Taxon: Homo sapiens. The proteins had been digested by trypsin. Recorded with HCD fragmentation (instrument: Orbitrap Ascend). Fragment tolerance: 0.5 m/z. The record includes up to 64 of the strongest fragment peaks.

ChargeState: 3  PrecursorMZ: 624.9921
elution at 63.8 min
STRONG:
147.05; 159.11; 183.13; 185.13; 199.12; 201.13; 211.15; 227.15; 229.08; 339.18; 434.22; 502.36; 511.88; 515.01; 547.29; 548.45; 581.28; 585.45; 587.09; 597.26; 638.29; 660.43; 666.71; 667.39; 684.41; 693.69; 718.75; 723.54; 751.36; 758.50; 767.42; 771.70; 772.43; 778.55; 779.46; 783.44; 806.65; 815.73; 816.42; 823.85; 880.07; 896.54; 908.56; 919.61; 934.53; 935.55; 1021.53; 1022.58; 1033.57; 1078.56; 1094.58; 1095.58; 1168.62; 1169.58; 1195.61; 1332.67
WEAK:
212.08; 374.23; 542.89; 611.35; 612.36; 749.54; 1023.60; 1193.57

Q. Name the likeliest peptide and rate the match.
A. LLLPGWC(+57.02)HLTVEDGPR(+10.01) (confidence 98%)

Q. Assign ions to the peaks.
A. 767.42 (y13^2); 199.12 (a2); 339.18 (y3); 227.15 (b2); 511.88 (y13^3); 783.44 (y7); 823.85 (y14^2); 718.75 (y12^2); 1033.57 (y9); 159.11 (immonium W); 896.54 (y8); 185.13 (y1); 597.26 (y10^2); 1193.57 (y10)

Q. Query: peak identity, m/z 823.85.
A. The signal at m/z 823.85 corresponds to y14^2, namely the last 14 residues (LPGWCHLTVEDGPR), charge 2+.

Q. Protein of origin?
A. Neurochondrin (NCDN, Q9UBB6), residues 463 to 478.

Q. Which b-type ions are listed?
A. b2.